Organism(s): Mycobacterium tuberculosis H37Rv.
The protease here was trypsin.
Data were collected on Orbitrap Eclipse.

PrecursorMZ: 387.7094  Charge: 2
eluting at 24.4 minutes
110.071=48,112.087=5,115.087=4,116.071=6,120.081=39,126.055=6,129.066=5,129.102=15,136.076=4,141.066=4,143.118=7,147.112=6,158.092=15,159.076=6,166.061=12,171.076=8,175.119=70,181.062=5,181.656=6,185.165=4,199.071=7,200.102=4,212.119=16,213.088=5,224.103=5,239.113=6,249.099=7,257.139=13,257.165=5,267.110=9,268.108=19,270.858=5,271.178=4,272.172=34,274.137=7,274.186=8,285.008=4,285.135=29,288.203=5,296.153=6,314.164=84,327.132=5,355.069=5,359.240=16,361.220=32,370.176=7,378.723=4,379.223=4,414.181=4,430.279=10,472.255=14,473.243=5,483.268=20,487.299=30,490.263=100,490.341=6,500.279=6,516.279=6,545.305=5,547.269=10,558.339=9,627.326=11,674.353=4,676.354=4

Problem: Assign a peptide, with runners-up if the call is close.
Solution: ESAGAAIR, confident

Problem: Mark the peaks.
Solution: 175.119 y1, 487.299 y5, 359.240 y3, 158.092 y1-NH3, 430.279 y4, 558.339 y6, 199.071 b2-H2O, 327.132 b4-H2O, 112.087 immonium R-NH3, 288.203 y2, 271.178 y2-NH3

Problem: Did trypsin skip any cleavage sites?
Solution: None present.